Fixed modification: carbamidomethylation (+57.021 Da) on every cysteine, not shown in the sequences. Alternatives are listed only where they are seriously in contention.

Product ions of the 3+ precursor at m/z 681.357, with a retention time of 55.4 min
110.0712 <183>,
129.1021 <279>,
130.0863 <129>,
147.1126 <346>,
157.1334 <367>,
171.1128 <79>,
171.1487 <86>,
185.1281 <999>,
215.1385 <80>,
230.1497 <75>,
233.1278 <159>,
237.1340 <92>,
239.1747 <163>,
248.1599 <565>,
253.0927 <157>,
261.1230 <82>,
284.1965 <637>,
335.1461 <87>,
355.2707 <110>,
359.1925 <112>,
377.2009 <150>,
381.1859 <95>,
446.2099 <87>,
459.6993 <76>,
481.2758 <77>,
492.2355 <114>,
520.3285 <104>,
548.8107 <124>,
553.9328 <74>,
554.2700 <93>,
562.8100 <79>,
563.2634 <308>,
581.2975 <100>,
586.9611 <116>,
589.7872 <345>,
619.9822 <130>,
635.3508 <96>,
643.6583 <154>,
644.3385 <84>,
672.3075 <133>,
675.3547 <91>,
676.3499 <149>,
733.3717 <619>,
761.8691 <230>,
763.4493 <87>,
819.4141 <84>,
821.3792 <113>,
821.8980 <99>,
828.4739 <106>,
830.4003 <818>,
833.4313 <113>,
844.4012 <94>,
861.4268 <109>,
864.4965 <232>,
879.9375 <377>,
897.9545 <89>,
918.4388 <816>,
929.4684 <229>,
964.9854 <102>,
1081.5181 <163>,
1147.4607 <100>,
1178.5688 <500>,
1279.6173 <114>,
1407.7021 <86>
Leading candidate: IAVVHDKTPYGQGLADETK [99%]
Explained intensity: 87%
Bond coverage: 18 of 18
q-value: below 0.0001
Assignments: 110.0712 = imm(H); 129.1021 = y1-H2O; 130.0863 = y1-NH3; 147.1126 = y1; 157.1334 = a2; 171.1128 = AV internal; 185.1281 = b2; 230.1497 = y2-H2O; 233.1278 = PY-CO internal; 237.1340 = VH internal; 248.1599 = y2; 253.0927 = HD internal; 261.1230 = PY internal; 284.1965 = b3; 359.1925 = y3-H2O; 377.2009 = y3; 381.1859 = HDK internal; 481.2758 = b9++; 492.2355 = y4; 520.3285 = b5; 562.8100 = b10++; 563.2634 = y5; 586.9611 = y16+++; 589.7872 = y11++; 619.9822 = y17+++; 635.3508 = b6; 643.6583 = y18+++; 675.3547 = parent-H2O+++; 676.3499 = y6; 733.3717 = y7; 761.8691 = y14++; 763.4493 = b7; 821.8980 = y15-NH3++; 830.4003 = y15++; 833.4313 = b16++; 844.4012 = y8-NH3; 861.4268 = y8; 864.4965 = b8; 879.9375 = y16++; 897.9545 = b17++; 918.4388 = y9; 929.4684 = y17++; 964.9854 = y18++; 1081.5181 = y10; 1178.5688 = y11; 1279.6173 = y12; 1407.7021 = y13

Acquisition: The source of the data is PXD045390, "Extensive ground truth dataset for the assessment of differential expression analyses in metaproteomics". The proteins were cleaved with trypsin. Run on Orbitrap Exploris 480, fragmented with HCD.